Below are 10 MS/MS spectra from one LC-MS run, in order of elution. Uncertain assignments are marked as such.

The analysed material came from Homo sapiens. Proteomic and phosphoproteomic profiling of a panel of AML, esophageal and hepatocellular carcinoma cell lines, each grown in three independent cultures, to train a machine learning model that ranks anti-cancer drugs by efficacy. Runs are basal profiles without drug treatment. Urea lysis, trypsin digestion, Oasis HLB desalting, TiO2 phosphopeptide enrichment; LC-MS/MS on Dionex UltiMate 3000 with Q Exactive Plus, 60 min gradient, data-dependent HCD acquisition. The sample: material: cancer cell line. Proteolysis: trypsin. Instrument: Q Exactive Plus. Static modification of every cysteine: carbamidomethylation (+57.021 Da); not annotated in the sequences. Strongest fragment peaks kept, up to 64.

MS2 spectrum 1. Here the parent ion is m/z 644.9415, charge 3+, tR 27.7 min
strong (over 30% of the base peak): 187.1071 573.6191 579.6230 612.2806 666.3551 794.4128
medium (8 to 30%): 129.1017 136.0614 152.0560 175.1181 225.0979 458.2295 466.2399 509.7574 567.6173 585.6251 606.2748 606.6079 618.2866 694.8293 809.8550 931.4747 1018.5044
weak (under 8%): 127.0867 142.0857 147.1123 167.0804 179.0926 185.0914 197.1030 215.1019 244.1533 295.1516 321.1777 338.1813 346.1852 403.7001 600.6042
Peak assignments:
175.1181	y1
338.1813	y2
466.2399	y7++
509.7574	y8++
612.2806	precursor-H3PO4+++
666.3551	y5
794.4128	y6
931.4747	y7
1018.5044	y8
Rank 1: RS(+79.97)SLS(+79.97)SHSHQSQIYR, probability 25%; alternatively RSS(+79.97)LS(+79.97)SHSHQSQIYR, probability 20%; alternatively RS(+79.97)S(+79.97)LSSHSHQSQIYR, probability 10%; alternatively RS(+79.97)SLSS(+79.97)HSHQSQIYR, probability 10%; alternatively something unlisted, probability 35%
Precursor neutral mass: 1931.803 Da

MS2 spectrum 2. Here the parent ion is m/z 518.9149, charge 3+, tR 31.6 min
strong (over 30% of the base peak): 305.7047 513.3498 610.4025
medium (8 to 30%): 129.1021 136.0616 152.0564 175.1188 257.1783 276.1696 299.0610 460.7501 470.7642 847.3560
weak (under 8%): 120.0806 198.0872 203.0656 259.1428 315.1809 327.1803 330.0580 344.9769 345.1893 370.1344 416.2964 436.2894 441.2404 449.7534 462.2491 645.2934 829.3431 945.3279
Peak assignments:
120.0806	Imm-F
175.1188	y1
203.0656	internal DS
257.1783	y4++
259.1428	b2-NH3
276.1696	b2
305.7047	y5++
345.1893	b3-H3PO4
416.2964	y3
436.2894	internal PPLK
513.3498	y4
610.4025	y5
645.2934	b7-H3PO4
847.3560	b9-H3PO4
945.3279	b9
Rank 1: KFS(+79.97)AGGDSDPPLKR, probability 90%; alternatively KFSAGGDS(+79.97)DPPLKR, probability 10%
Mods: phosphorylation on S3
Cleavages seen: 5 of 13
Precursor neutral mass: 1553.723 Da

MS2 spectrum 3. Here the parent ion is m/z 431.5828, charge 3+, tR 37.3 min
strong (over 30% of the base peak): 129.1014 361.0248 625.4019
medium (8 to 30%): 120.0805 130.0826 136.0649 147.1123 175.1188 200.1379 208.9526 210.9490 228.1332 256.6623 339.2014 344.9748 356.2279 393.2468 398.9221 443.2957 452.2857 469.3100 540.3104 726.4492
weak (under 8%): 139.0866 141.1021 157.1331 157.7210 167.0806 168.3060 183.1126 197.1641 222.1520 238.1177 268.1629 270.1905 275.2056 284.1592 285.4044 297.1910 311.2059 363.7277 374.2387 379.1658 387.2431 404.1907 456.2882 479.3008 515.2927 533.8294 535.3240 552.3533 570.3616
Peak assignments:
129.1014	y1-H2O
147.1123	y1
222.1520	y4++
256.6623	y5-H3PO4++
275.2056	y2
297.1910	internal PAK
339.2014	b3-NH3
356.2279	b3
363.7277	y7-H3PO4++
398.9221	precursor-H3PO4+++
443.2957	y4
452.2857	b4-NH3
469.3100	b4
533.8294	y10-H3PO4++
552.3533	b5-H2O
570.3616	b5
625.4019	y6-H3PO4
726.4492	y7-H3PO4
Rank 1: KLNLTLS(+79.97)PAKK, probability 99%
Mods: phosphorylation on S7
Cleavages seen: 6 of 10
Precursor neutral mass: 1291.727 Da

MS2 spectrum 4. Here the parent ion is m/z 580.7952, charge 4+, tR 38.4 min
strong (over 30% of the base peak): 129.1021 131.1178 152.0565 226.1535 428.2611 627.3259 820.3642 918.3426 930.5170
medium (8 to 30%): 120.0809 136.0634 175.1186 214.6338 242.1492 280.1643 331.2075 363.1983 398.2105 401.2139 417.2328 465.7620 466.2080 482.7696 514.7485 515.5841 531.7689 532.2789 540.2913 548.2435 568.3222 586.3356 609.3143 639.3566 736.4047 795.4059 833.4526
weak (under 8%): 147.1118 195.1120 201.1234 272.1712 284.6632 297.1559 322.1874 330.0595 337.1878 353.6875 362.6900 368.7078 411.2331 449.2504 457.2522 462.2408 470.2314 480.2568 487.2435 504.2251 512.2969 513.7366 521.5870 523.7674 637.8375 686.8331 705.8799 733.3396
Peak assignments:
120.0809	Imm-F
175.1186	y1
195.1120	internal PP
201.1234	internal IS
214.6338	y4++
226.1535	internal PK
284.6632	y6-H3PO4++
297.1559	internal PAQ
322.1874	internal AHI
331.2075	y3
337.1878	internal PPAA
353.6875	b7-H2O++
362.6900	b7++
368.7078	y8-H3PO4++
398.2105	b8++
411.2331	y4-NH3
417.2328	y9-H3PO4++
428.2611	y4
462.2408	b9++
465.7620	y10-H3PO4++
512.2969	a5
514.7485	y10++
540.2913	b5
568.3222	y6-H3PO4
609.3143	b6-H2O
627.3259	b6
637.8375	b13-H2O++
639.3566	y7-H3PO4
736.4047	y8-H3PO4
795.4059	b8
833.4526	y9-H3PO4
930.5170	y10-H3PO4
Rank 1: FAAHISPAQGSPKPPPAAS(+79.97)PGVR, probability 99%
Mods: phosphorylation on S19
Cleavages seen: 9 of 22
Precursor neutral mass: 2319.152 Da

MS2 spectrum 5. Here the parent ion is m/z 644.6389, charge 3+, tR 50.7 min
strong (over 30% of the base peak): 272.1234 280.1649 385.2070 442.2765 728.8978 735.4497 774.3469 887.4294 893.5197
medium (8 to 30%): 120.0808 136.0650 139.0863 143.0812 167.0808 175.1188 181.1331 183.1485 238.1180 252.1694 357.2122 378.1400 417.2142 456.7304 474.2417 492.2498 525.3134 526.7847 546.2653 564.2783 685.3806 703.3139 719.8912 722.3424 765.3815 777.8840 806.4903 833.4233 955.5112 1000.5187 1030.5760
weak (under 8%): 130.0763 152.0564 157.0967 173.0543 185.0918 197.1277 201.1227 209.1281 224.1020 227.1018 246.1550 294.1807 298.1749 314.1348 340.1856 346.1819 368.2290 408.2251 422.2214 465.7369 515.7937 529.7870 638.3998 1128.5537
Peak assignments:
157.0967	internal SP-CO
167.0808	b2-H3PO4
175.1188	y1
185.0918	internal SP
197.1277	internal PV
201.1227	internal IS
227.1018	internal PE
246.1550	y2
280.1649	b3-H3PO4
298.1749	internal PIS
314.1348	internal SPE
340.1856	internal PEL
368.2290	y7-H3PO4++
378.1400	b3
417.2142	y7++
422.2214	b8-H3PO4++
442.2765	y4
465.7369	b9-H3PO4++
515.7937	y10-H3PO4++
525.3134	y5-H3PO4
564.2783	internal PELHS
638.3998	y6-H3PO4
685.3806	y13-H3PO4++
728.8978	y14-H3PO4++
735.4497	y7-H3PO4
777.8840	y14++
806.4903	y8-H3PO4
833.4233	y7
887.4294	y8-NH3
893.5197	y9-H3PO4
1030.5760	y10-H3PO4
1128.5537	y10
Rank 1: S(+79.97)PISPELHSAPLT(+79.97)PVAR, probability 99%
Mods: phosphorylation on S1 and phosphorylation on T13
Cleavages seen: 6 of 16
Precursor neutral mass: 1930.895 Da

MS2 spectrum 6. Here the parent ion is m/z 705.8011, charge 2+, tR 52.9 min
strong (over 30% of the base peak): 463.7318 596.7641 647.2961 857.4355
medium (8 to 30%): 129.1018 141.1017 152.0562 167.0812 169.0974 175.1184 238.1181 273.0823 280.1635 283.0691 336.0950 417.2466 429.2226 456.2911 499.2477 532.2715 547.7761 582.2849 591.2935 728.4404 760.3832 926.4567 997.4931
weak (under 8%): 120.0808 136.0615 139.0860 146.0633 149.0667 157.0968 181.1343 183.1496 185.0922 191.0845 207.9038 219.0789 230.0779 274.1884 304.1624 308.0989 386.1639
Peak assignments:
141.1017	internal PA-CO
157.0968	internal SP-CO
167.0812	internal SP-H2O
169.0974	internal PA
175.1184	y1
185.0922	internal SP
191.0845	a2
219.0789	b2
304.1624	y2
336.0950	internal PAS(+79.97)
417.2466	y3
429.2226	y7++
463.7318	y8-H3PO4++
499.2477	y9-H3PO4++
532.2715	y4
547.7761	y10-H3PO4++
591.2935	y11-H3PO4++
596.7641	y10++
647.2961	y5
760.3832	y6
857.4355	y7
926.4567	y8-H3PO4
997.4931	y9-H3PO4
Rank 1: MSPAS(+79.97)PIDDIER, probability 99%
Mods: phosphorylation on S5
Cleavages seen: 8 of 11
Precursor neutral mass: 1409.588 Da

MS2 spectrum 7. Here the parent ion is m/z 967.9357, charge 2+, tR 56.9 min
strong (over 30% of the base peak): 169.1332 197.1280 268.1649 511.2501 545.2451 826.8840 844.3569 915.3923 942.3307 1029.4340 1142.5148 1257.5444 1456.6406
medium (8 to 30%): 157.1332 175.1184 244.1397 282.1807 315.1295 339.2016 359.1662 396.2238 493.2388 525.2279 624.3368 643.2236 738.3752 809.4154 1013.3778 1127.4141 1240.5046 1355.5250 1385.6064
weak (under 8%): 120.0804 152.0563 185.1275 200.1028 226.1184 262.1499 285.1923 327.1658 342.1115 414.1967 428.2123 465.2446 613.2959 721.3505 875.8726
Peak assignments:
157.1332	a2
169.1332	internal PV-CO
175.1184	y1
185.1275	b2
197.1280	internal PV
200.1028	internal AQ
244.1397	y2-H3PO4
268.1649	internal PVA
282.1807	b3
315.1295	internal AQD
359.1662	y3-H3PO4
396.2238	internal PVAQ
414.1967	internal VAQD
428.2123	internal AQDL
511.2501	internal PVAQD
545.2451	y4-H3PO4
624.3368	internal PVAQDL
643.2236	y4
826.8840	y15-H3PO4++
844.3569	y7-H3PO4
875.8726	y15++
915.3923	y8-H3PO4
942.3307	y7
1013.3778	y8
1029.4340	y9-H3PO4
1127.4141	y9
1142.5148	y10-H3PO4
1240.5046	y10
1257.5444	y11-H3PO4
1355.5250	y11
1385.6064	y12-H3PO4
1456.6406	y13-H3PO4
Rank 1: AIPVAQDLNAPSDWDS(+79.97)R, probability 99%
Mods: phosphorylation on S16
Cleavages seen: 9 of 16
Precursor neutral mass: 1933.857 Da

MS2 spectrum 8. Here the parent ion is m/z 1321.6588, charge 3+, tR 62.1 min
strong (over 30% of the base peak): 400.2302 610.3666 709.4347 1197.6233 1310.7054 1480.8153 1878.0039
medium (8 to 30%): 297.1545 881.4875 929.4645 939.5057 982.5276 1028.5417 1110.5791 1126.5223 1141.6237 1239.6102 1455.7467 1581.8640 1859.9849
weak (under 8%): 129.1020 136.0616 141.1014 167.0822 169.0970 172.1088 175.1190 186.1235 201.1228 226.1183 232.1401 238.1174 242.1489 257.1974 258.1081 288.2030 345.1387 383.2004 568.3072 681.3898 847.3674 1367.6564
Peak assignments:
129.1020	b2++
141.1014	internal PA-CO
169.0970	internal PA
175.1190	y1
201.1228	internal TV
226.1183	internal PAG
232.1401	y2
242.1489	internal IQ
257.1974	b2
258.1081	internal QE
297.1545	internal PAQ
345.1387	internal SQE
383.2004	y4-NH3
400.2302	y4
568.3072	internal PAQTGL
610.3666	y6
709.4347	y7
881.4875	y9
939.5057	y19++
982.5276	y10
1028.5417	b9-H3PO4
1110.5791	y11
1126.5223	b9
1141.6237	b10-H3PO4
1197.6233	y12
1239.6102	b10
1310.7054	y13
1367.6564	b11
1480.8153	y15
1581.8640	y16
1859.9849	y19-H2O
1878.0039	y19
Rank 1: KKS(+79.97)MEELTVIQCTSQELPAQTGLLSQTGDVPLPAGR, probability 85%; alternatively KKSMEELT(+79.97)VIQCTSQELPAQTGLLSQTGDVPLPAGR, probability 15%
Mods: phosphorylation on S3
Cleavages seen: 17 of 35
Precursor neutral mass: 3961.955 Da

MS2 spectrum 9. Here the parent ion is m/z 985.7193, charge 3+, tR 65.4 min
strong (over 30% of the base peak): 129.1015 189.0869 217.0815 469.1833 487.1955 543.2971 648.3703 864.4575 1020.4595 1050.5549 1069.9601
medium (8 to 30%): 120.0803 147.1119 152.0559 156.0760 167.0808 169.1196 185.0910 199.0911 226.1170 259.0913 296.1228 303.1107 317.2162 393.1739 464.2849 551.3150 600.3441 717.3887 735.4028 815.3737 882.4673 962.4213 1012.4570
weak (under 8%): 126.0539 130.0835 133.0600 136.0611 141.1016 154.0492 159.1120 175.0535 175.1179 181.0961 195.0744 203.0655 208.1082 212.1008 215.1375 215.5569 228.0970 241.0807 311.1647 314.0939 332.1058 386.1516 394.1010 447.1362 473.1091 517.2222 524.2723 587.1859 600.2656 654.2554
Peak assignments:
120.0803	Imm-F
129.1015	y1-H2O
130.0835	y1-NH3
147.1119	y1
159.1120	y3++
167.0808	internal PS-H2O
185.0910	internal PS
189.0869	a2
203.0655	internal DS
217.0815	b2
241.0807	internal EE-H2O
259.0913	internal EE
314.0939	b3-H2O
317.2162	y3
332.1058	b3
447.1362	b4
464.2849	y4
551.3150	y5
587.1859	b6-H3PO4
648.3703	y6
654.2554	b12-H3PO4++
717.3887	y7-H3PO4
815.3737	y7
864.4575	y8-H3PO4
962.4213	y8
1050.5549	y10-H3PO4
Rank 1: SEDDS(+79.97)AKFDSNEEDSASVFS(+79.97)PSFGLK, probability 50%; alternatively SEDDSAKFDS(+79.97)NEEDSASVFS(+79.97)PSFGLK, probability 30%; alternatively SEDDSAKFDSNEEDS(+79.97)ASVFS(+79.97)PSFGLK, probability 5%
Precursor neutral mass: 2954.136 Da

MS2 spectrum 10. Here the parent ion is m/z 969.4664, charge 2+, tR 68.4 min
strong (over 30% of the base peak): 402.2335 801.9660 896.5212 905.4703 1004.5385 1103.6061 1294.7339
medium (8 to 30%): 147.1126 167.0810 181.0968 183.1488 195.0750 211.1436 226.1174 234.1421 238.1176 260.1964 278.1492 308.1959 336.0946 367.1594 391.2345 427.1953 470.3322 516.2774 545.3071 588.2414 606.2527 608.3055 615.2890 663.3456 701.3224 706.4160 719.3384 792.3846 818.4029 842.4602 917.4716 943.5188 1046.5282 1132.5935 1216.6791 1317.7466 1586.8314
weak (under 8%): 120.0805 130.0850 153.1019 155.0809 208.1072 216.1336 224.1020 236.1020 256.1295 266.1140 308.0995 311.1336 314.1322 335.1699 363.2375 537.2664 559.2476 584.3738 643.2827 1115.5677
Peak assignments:
120.0805	Imm-F
130.0850	y1-NH3
147.1126	y1
216.1336	y2-H2O
234.1421	y2
238.1176	internal PAS-H2O
256.1295	internal PAS
311.1336	b4-H3PO4
314.1322	internal PDT
367.1594	internal PGPD
402.2335	y4
516.2774	y5
663.3456	y6
792.3846	y7
842.4602	y16++
905.4703	y8
1004.5385	y9
1103.6061	y10
1216.6791	y11
1317.7466	y12
1586.8314	y15
Rank 1: SS(+79.97)PGPDTLVVLEFNPASK, probability 60%; alternatively S(+79.97)SPGPDTLVVLEFNPASK, probability 35%
Precursor neutral mass: 1936.918 Da